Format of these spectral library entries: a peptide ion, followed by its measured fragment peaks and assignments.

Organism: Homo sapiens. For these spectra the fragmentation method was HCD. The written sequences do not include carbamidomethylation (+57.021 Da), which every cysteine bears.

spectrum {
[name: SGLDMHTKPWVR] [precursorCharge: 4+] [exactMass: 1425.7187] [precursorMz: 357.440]
#,Product m/z,I,Annotation
1,110.072,0.45,imm. H
2,117.067,0.15,a2
3,129.103,0.15,
4,143.118,0.85,internal GL-CO
5,145.061,0.12,b2
6,166.062,0.03,
7,171.077,0.07,
8,171.113,0.16,internal GL
9,175.120,0.21,y1
10,183.113,0.03,
11,195.088,0.04,
12,201.124,0.04,internal LD-CO
13,212.140,0.03,
14,219.081,0.07,
15,221.104,0.03,internal HT-H2O
16,229.119,0.06,internal LD
17,230.151,0.06,a3
18,239.115,0.15,internal HT
19,241.112,0.04,internal MH-CO
20,252.081,0.04,
21,256.145,0.04,internal PW-CO
22,269.108,0.23,internal MH
23,274.188,0.12,y2
24,279.164,0.22,y4(2+)
25,284.140,0.08,internal PW
26,286.140,0.10,internal GLD
27,302.510,0.04,
28,308.513,0.19,y7(3+)
29,346.190,0.03,
30,349.200,0.09,internal HTK-H2O
31,352.193,0.11,y8(3+)
32,366.124,0.10,
33,367.210,0.04,internal HTK
34,370.156,0.05,internal MHT
35,383.210,0.03,internal PWV
36,384.135,0.23,internal DMH
37,384.533,0.02,
38,390.535,0.10,y9(3+)
39,393.736,0.04,y6(2+)
40,422.226,0.02,
41,428.231,0.07,y10(3+)
42,444.749,0.03,
43,447.239,0.04,y11(3+)
44,453.261,0.40,y7-H2O(2+)
45,460.269,0.23,y3
46,462.266,0.45,y7(2+)
47,467.173,0.02,
48,485.183,0.10,internal DMHT
49,518.782,0.09,y8-H2O(2+)
50,527.787,0.19,y8(2+)
51,540.295,0.07,y4-NH3
52,557.322,1.00,y4
53,559.336,0.04,
54,567.289,0.03,
55,567.785,0.05,
56,576.295,0.19,y9-H2O(2+)
57,585.300,0.56,y9(2+)
58,595.268,0.06,
59,613.279,0.06,
60,685.417,0.31,y5
61,768.453,0.05,y6-H2O
62,786.465,0.56,y6
63,796.451,0.06,
64,923.525,0.07,y7
}
ID confidence: high

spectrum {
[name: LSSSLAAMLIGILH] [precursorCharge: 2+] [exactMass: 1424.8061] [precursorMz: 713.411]
#,Product m/z,I,Annotation
1,110.071,0.37,imm. H
2,120.081,0.35,
3,123.080,0.13,
4,125.670,0.08,
5,125.677,0.15,
6,125.686,0.14,
7,125.698,0.23,
8,125.707,0.19,
9,125.719,0.18,
10,125.728,0.14,
11,125.745,0.11,
12,125.758,0.16,
13,125.761,0.08,
14,125.767,0.31,
15,125.771,0.11,
16,125.777,0.15,
17,125.785,0.33,
18,125.796,0.18,
19,125.802,0.11,
20,125.814,0.09,
21,129.102,0.16,
22,136.075,0.27,
23,137.116,0.09,
24,156.077,1.00,y1
25,157.060,0.12,
26,173.128,0.34,a2
27,183.113,0.17,b2-H2O
28,184.073,0.09,
29,185.128,0.09,internal LA
30,199.180,0.10,internal LI-CO
31,201.123,0.50,b2
32,226.081,0.10,
33,227.174,0.12,internal LI
34,244.093,0.19,
35,251.149,0.14,y2-H2O
36,252.132,0.09,
37,269.160,0.69,y2
38,270.144,0.37,b3-H2O
39,274.121,0.12,internal AAM
40,284.196,0.13,internal LIG
41,288.154,0.10,b3
42,316.167,0.12,internal AML
43,329.180,0.10,
44,339.165,0.20,
45,357.176,0.32,b4-H2O
46,382.244,0.11,y3
47,387.205,0.17,internal LAAM
48,397.280,0.10,internal LIGI
49,428.214,0.11,
50,439.266,0.49,y4
51,460.275,0.10,
52,486.273,0.14,
53,502.994,0.09,
54,503.140,0.09,
55,528.320,0.10,
56,552.349,0.30,y5
57,557.311,0.31,
58,599.358,0.13,
59,665.433,0.16,y6
60,670.393,0.14,
61,796.474,0.18,y7
62,867.512,0.26,y8
63,938.549,0.32,y9
64,1370.716,0.09,
}
ID confidence: high

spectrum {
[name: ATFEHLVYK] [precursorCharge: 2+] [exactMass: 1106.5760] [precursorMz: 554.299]
#,Product m/z,I,Annotation
1,110.060,0.12,
2,110.072,0.53,imm. H
3,120.082,1.00,imm. F
4,127.087,0.16,
5,129.103,0.84,y1-H2O
6,130.087,0.56,y1-NH3
7,136.076,0.47,imm. Y
8,145.098,0.68,a2
9,147.113,0.88,y1
10,173.093,0.56,b2
11,175.120,0.33,
12,221.129,0.35,internal TF-CO
13,223.157,0.09,internal HL-CO
14,249.124,0.30,internal TF
15,251.152,0.24,internal HL
16,267.110,0.17,internal EH
17,277.120,0.18,internal FE
18,288.205,0.29,
19,292.168,0.14,a3
20,302.151,0.25,b3-H2O
21,310.177,0.91,y2
22,328.194,0.22,
23,330.199,0.17,y5(2+)
24,332.209,0.20,
25,350.222,0.20,internal HLV
26,362.184,0.09,internal EHL-H2O
27,369.227,0.15,
28,380.195,0.29,internal EHL
29,385.714,0.10,y6-H2O(2+)
30,409.248,0.38,y3
31,414.178,0.35,internal FEH
32,432.759,0.17,
33,468.256,0.79,y7(2+)
34,479.263,0.16,internal EHLV
35,484.268,0.09,
36,498.265,0.37,
37,509.774,0.11,y8-H2O(2+)
38,518.781,0.46,y8(2+)
39,522.331,0.39,y4
40,523.777,0.20,
41,527.263,0.34,internal FEHL
42,540.810,0.10,
43,544.788,0.16,
44,545.293,0.46,prec-H2O(2+)
45,558.269,0.09,a5
46,586.260,0.25,b5
47,610.282,0.11,
48,626.334,0.44,
49,628.313,0.12,
50,654.368,0.13,
51,659.391,0.89,y5
52,671.355,0.17,a6
53,681.339,0.12,b6-H2O
54,699.349,0.47,b6
55,718.428,0.10,
56,727.382,0.12,
57,770.419,0.20,y6-H2O
58,788.435,0.67,y6
59,789.426,0.42,
60,790.407,0.17,
61,798.417,0.44,b7
62,818.388,0.23,
63,935.502,0.89,y7
64,961.490,0.09,b8
}
ID confidence: high

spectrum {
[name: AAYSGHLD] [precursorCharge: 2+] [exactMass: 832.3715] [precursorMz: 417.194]
#,Product m/z,I,Annotation
1,110.072,0.10,imm. H
2,115.087,0.76,a2
3,119.049,0.03,
4,129.102,0.02,
5,134.046,0.01,y1
6,136.076,1.00,imm. Y
7,138.067,0.02,
8,143.082,0.57,b2
9,147.044,0.01,
10,157.134,0.02,
11,167.093,0.02,internal GH-CO
12,171.077,0.01,
13,175.119,0.03,
14,185.129,0.02,
15,195.088,0.11,internal GH
16,201.124,0.02,
17,207.113,0.08,internal AY-CO
18,223.108,0.08,internal YS-CO
19,223.155,0.02,internal HL-CO
20,235.108,0.02,internal AY
21,247.129,0.02,y2
22,251.104,0.04,internal YS
23,251.150,0.07,internal HL
24,258.115,0.01,
25,261.124,0.09,
26,264.111,0.02,internal SGH-H2O
27,282.120,0.14,internal SGH
28,306.145,0.03,b3
29,308.173,0.03,internal GHL
30,310.117,0.02,
31,338.189,0.02,
32,346.159,0.02,y6(2+)
33,367.209,0.03,
34,384.188,0.15,y3
35,395.204,0.18,internal SGHL
36,399.176,0.02,
37,406.174,0.06,
38,441.211,0.21,y4
39,445.182,0.16,internal YSGH
40,510.229,0.04,y5-H2O
41,516.221,0.02,
42,528.243,0.75,y5
43,530.273,0.10,
44,540.252,0.03,
45,554.258,0.04,
46,558.269,0.36,
47,587.692,0.02,
48,651.309,0.15,
49,673.292,0.13,y6-H2O
50,691.306,0.90,y6
51,721.374,0.03,
52,762.341,0.10,y7
}
ID confidence: high

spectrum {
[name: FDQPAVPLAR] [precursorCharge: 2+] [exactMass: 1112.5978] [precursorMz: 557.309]
#,Product m/z,I,Annotation
1,84.045,0.30,imm. Q-NH3
2,84.081,0.07,
3,86.097,0.12,imm. L/I
4,88.076,0.01,
5,92.101,0.03,
6,100.112,0.04,
7,101.071,0.65,imm. Q
8,102.056,0.02,
9,104.054,0.01,
10,104.137,0.03,
11,110.072,0.04,
12,112.087,0.01,imm. R-NH3
13,114.128,0.07,
14,115.087,0.02,
15,116.071,0.01,
16,118.153,0.08,
17,120.081,0.57,imm. F
18,129.103,0.01,
19,130.087,0.05,
20,133.061,0.03,
21,136.076,0.03,
22,141.102,0.02,internal PA-CO
23,143.118,0.06,
24,158.092,0.01,y1-NH3
25,169.097,0.09,internal PA
26,175.119,0.13,y1
27,175.143,0.05,
28,179.169,0.02,
29,183.150,0.02,internal PL-CO
30,191.118,0.02,
31,208.109,0.03,
32,211.144,0.01,internal PL
33,215.169,0.02,
34,217.097,0.07,
35,227.066,0.01,
36,228.651,0.01,
37,229.130,0.01,y2-NH3
38,235.107,0.13,a2
39,244.093,0.08,internal DQ
40,245.093,0.01,b2-H2O
41,263.102,0.20,b2
42,268.166,0.05,internal PAV
43,274.188,0.06,
44,280.130,0.08,
45,351.202,0.07,
46,362.229,0.08,y7(2+)
47,363.167,0.02,a3
48,373.150,0.02,b3-H2O
49,374.134,0.03,b3-NH3
50,379.197,0.02,
51,391.161,0.12,b3
52,417.253,0.24,
53,439.266,0.06,y4-NH3
54,456.293,0.48,y4
55,555.364,0.08,y5
56,583.836,0.03,
57,626.398,0.12,y6
58,659.444,0.01,
59,706.420,0.03,y7-NH3
60,723.451,1.00,y7
61,834.483,0.05,y8-NH3
62,851.505,0.03,y8
63,959.481,0.01,
64,966.533,0.01,y9
}
ID confidence: high

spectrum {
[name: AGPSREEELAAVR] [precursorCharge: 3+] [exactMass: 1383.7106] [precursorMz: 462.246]
#,Product m/z,I,Annotation
1,143.118,0.18,
2,147.113,0.22,
3,155.081,0.05,
4,167.055,0.06,
5,171.112,0.06,
6,175.119,0.21,y1
7,199.070,0.05,
8,201.123,0.06,
9,217.081,0.06,
10,244.165,0.05,
11,258.144,0.05,
12,274.188,0.05,y2
13,288.202,0.06,
14,290.152,0.06,
15,299.060,0.12,
16,341.016,0.07,
17,345.222,0.27,y3
18,359.028,1.00,
19,364.663,0.05,
20,401.095,0.06,
21,416.261,0.47,y4
22,418.251,0.05,
23,419.558,0.33,y11(3+)
24,421.553,0.05,
25,429.088,0.48,
26,429.236,0.07,
27,435.816,0.05,
28,438.248,0.05,
29,445.119,0.13,
30,446.752,0.34,
31,447.003,0.32,
32,448.465,0.07,
33,450.244,0.06,
34,450.742,0.15,
35,459.249,0.05,
36,496.285,0.05,
37,500.281,0.06,
38,500.779,0.07,
39,512.552,0.05,
40,513.300,0.05,
41,523.801,0.07,
42,528.290,0.05,
43,529.347,0.07,y5
44,552.274,0.05,
45,559.260,0.05,
46,562.814,0.27,
47,568.302,0.05,
48,580.312,0.23,y10(2+)
49,580.806,0.07,
50,599.315,0.08,
51,600.329,0.08,
52,601.332,0.08,
53,604.334,0.31,
54,606.352,0.18,
55,628.837,0.55,y11(2+)
56,657.343,0.32,y12(2+)
57,658.371,0.06,
58,698.390,0.06,
59,728.321,0.14,internal PSREEE
60,787.429,0.06,y7
61,788.436,0.08,
62,848.425,0.05,
63,856.375,0.26,b8
64,918.495,0.05,
}
ID confidence: high